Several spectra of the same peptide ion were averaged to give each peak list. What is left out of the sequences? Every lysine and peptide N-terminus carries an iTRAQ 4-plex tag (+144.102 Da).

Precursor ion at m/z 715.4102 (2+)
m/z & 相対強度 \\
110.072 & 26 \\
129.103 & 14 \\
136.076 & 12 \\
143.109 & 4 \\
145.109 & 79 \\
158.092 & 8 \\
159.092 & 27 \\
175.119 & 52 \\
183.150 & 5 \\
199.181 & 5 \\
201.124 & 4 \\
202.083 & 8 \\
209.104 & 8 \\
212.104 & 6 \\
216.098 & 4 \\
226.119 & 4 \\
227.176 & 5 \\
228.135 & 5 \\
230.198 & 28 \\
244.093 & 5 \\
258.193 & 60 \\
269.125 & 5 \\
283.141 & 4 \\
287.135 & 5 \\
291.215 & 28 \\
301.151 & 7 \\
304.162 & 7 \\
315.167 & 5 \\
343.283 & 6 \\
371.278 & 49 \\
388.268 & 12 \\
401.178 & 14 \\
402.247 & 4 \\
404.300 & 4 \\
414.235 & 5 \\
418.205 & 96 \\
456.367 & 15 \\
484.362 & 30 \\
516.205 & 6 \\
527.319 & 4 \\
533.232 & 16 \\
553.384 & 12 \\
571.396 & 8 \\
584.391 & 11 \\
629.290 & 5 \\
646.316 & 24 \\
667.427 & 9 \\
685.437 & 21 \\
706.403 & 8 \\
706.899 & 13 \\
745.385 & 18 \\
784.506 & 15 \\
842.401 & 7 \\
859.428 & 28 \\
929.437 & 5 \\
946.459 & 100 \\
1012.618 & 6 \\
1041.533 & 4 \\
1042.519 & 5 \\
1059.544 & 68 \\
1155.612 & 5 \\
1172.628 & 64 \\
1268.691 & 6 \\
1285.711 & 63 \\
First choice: LLLSNVLDNER
How sure: 99%
Mods: only the fixed ones; Molecular formula: C59[13C]3H108N17[15N]O20; Theoretical neutral mass: 1428.8058 Da; Explained intensity: 79%; Backbone bonds with an ion: 10 of 10
Interpreted peaks:
145.109 → tag ion
158.092 → y1-NH3+
175.119 → y1+
199.181 → int LL-CO
201.124 → int LS
202.083 → int SN
216.098 → int NE-CO
227.176 → int LL
230.198 → a1+
244.093 → int NE
258.193 → b1+
283.141 → int SNV-H2O
287.135 → y2-NH3+
301.151 → int SNV
304.162 → y2+
315.167 → int LSN
343.283 → a2+
371.278 → b2+
401.178 → y3-NH3+
414.235 → int LSNV
418.205 → y3+
456.367 → a3+
484.362 → b3+
516.205 → y4-NH3+
533.232 → y4+
553.384 → b4-H2O+
571.396 → b4+
629.290 → y5-NH3+
646.316 → y5+
667.427 → b5-H2O+
685.437 → b5+
706.403 → precursor-H2O++
706.899 → precursor-NH3++
745.385 → y6+
784.506 → b6+
842.401 → y7-NH3+
859.428 → y7+
929.437 → y8-NH3+
946.459 → y8+
1012.618 → b8+
1041.533 → y9-H2O+
1042.519 → y9-NH3+
1059.544 → y9+
1155.612 → y10-NH3+
1172.628 → y10+

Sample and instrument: The sample was taken from Plasmodium falciparum. Method used for fragmentation: HCD.